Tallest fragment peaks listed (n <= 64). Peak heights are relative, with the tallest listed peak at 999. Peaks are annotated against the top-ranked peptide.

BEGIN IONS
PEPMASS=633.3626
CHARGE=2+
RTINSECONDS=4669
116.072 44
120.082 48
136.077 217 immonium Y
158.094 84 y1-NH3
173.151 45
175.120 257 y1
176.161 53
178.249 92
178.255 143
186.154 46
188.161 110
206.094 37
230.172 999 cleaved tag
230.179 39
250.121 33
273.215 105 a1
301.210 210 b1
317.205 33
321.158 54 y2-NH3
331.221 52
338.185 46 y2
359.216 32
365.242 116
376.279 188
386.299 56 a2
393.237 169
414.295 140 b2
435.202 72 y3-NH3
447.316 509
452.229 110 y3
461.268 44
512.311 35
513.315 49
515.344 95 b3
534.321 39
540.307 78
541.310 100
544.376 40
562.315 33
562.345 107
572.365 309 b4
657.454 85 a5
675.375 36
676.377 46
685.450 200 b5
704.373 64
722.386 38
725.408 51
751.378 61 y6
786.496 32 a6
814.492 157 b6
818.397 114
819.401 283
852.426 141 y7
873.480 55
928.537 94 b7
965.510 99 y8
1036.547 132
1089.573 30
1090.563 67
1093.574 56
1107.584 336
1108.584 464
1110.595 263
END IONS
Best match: (tmt)-ALTGLENYR (prob. 0.99)
Modified residues: a TMT 6/10/11-plex tag on the N-terminus
Elemental formula: C53[13C]4H93N14[15N]O17
Theoretical neutral mass: 1264.6978 Da
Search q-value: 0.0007
Protein's organism: Desulfitobacterium hafniense
Observed mass: 1264.711 Da
Residues the ladder does not order: none

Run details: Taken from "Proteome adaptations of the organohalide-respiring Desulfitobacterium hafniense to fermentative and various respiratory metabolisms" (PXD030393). Sample organism: Desulfitobacterium hafniense DCB-2. Sample conditions: strain: DCB-2; material: cells; extract: OFF-Gel peptide fraction; fraction: 06. Protein digestion was performed with trypsin. The fragmentation method was HCD, and the measurements were made on Orbitrap Fusion Lumos.